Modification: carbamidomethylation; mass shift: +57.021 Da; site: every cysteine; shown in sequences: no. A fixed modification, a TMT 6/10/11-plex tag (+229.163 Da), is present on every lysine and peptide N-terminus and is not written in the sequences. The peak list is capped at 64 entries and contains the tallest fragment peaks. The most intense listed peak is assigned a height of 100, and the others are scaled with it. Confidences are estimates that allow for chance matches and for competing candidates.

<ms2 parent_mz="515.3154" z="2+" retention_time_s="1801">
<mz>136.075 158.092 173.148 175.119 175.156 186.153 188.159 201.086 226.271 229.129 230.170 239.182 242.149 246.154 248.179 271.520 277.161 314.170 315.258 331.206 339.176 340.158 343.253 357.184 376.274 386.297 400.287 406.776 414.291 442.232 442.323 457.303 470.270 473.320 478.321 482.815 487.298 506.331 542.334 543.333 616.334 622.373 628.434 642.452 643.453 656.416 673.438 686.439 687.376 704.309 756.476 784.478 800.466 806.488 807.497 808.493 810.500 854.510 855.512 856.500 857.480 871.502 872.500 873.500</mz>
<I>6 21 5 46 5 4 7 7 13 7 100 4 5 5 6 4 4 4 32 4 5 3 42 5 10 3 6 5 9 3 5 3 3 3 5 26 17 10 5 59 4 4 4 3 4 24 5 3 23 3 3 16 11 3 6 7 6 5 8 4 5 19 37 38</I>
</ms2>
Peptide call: IAEIQAR
Estimated confidence: 0.98
Theoretical neutral mass: 1028.6181 Da
Intensity explained: 59%
Bonds covered: 6 of 6
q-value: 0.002
Protein match: Receptor-type tyrosine-protein phosphatase kappa (PTPRK, Q15262)
Organism: Homo sapiens
Neutral mass: 1028.616 Da
Residues whose order the peaks leave open: none
Identified fragments:
y1: 175.119
y2: 246.154
y4: 487.298
y5: 616.334
y6: 687.376
b1: 343.253
b2: 414.291
b3: 543.333
b4: 656.416
b5: 784.478
b6: 855.512
y1-NH3: 158.092
y2-NH3: 229.129
y3-NH3: 357.184
y4-NH3: 470.270
a1: 315.258
a2: 386.297
a5: 756.476
internal-AE: 201.086
internal-IQ: 242.149
internal-AEI: 314.170
internal-AEIQ: 442.232
tag ion: 230.170

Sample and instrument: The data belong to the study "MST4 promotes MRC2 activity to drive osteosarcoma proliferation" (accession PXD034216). Taxonomy: Homo sapiens. Sample details: strain: SaOS-2; material: osteosarcoma cells; tmt mix: MST4 overexpression and empty vector control, three replicates each. Proteolytic enzyme: trypsin. Instrument: Orbitrap Fusion (fragmentation by HCD).